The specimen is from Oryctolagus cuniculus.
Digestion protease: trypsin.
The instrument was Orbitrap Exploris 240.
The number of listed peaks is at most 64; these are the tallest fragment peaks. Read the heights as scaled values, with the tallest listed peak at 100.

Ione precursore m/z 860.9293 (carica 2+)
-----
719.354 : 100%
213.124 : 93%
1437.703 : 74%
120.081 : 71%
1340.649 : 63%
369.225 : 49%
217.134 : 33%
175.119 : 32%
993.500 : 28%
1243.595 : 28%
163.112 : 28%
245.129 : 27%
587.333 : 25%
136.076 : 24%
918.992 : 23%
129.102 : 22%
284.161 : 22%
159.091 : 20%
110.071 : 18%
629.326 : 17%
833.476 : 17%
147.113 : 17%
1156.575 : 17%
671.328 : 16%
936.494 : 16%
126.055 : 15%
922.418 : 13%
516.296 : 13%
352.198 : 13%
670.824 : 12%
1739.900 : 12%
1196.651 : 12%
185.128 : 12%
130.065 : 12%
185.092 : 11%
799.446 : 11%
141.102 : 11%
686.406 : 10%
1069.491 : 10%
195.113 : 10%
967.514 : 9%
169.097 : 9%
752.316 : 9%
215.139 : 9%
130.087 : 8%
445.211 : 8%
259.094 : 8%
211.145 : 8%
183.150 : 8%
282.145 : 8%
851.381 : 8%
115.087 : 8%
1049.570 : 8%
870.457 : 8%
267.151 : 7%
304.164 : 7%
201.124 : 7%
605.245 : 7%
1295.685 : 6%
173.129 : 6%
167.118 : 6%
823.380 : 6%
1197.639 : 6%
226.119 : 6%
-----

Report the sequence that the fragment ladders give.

The precursor sits at m/z 860.9293 with charge 2+, so the neutral mass is 1719.844 Da.

y series read C-terminus first; origin at water plus a proton (19.018):
y1 175.119: +156.101 = R
y3 369.225: +194.106 = maybe P + P
y4 516.296: +147.071 = F
y5 587.333: +71.037 = A
y6 686.406: +99.073 = V
y7 833.476: +147.070 = F
y8 993.500: +160.024 = C(+57.02)
y10 1243.595: +250.095 = maybe S + Y; order not shown
y11 1340.649: +97.054 = P
y12 1437.703: +97.054 = P
From the last y ion to the intact peptide (MH+): 283.15 = maybe P + W; order not shown

b-ion series, N-terminus onward, starting at 1.007 (a proton):
b 213.124: +212.117 = a gap, left open
b 284.161: +71.037 = A

Reading, N- to C-terminus: [gap 212.117]APP[gap 250.095]C(+57.02)FVAF[gap 194.106]R (unresolved stretches are given as masses).

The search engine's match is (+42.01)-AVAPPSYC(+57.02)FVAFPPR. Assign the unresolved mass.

212.117: (+42.01)-AV, 212.116 by calculation
250.095: SY, 250.095 by calculation
194.106: PP, 194.106 by calculation
Peptide mass: 1719.844 Da (calculated).

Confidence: very strong
Assigned peaks: y1 175.119; y3 369.225; y4 516.296; y5 587.333; y6 686.406; y7 833.476; y8 993.500; y10 1243.595; y11 1340.649; y11^2+ 670.824; y12 1437.703; y12^2+ 719.354; b2 213.124; b3 284.161; y3-17 352.198; b2-18 195.113; a2 185.128; int. AP-28 141.102; int. AP 169.097; int. PS 185.092; int. FP-28 217.134; int. FP 245.129; int. PPS 282.145; int. PPSY 445.211; immonium F 120.081; immonium Y 136.076; y11^2+ M+1 671.328
Probable second peptide in the scan: EEPFFPPPAEFVFIHAVPVEER [z=3] - b2 259.094; y2 304.164; y5 629.326; y8 936.494; y9 1049.570; y10 1196.651